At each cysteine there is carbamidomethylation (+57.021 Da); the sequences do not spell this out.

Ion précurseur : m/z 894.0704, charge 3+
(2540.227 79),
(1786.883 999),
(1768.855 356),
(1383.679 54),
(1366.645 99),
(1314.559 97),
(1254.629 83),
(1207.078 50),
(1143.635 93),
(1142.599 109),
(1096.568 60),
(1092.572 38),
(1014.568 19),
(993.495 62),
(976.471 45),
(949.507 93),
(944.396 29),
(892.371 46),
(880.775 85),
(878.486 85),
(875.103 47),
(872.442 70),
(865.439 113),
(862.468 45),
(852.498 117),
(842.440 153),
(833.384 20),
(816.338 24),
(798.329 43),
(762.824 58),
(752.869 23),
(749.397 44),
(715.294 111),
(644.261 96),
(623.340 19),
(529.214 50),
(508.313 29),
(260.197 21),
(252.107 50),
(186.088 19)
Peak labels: 260.197 is y2, 508.313 is y4, 623.340 is y5, 865.439 is y7, 993.495 is y8, 1092.572 is y9, 1366.645 is y12, 252.107 is b2, 529.214 is b4, 715.294 is b5, 816.338 is b6, 944.396 is b7, 1314.559 is b11, 976.471 is y8-17, 798.329 is b6-18, 186.088 is int(AGG)
Leading candidate: HNYNWTQGQNAGGCVQNQDTFLK
P(correct): 99%
Modifications: only the fixed ones
Error: +0.3 ppm
Explained intensity: 23%
Bond coverage: 12 of 22
Source protein: Calpain-6 (NEMVEDRAFT_v1g191580, A7SN59)
Organism: Nematostella vectensis
Precursor neutral mass: 2679.189 Da
Residues whose order the peaks leave open: H1-N2, Y3-N4, G8-A11, G12-C14, N17-Q18, T20-F21, L22-K23

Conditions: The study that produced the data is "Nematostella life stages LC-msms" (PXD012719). Sample origin: Nematostella vectensis. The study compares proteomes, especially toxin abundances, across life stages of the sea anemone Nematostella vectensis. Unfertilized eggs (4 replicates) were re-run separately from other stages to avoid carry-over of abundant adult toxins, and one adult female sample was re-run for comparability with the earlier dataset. For digestion, trypsin was used. For these measurements the instrument was Q Exactive. These are deconvoluted peaks, so an ion of higher charge, the precursor included, can appear at its 1+ m/z.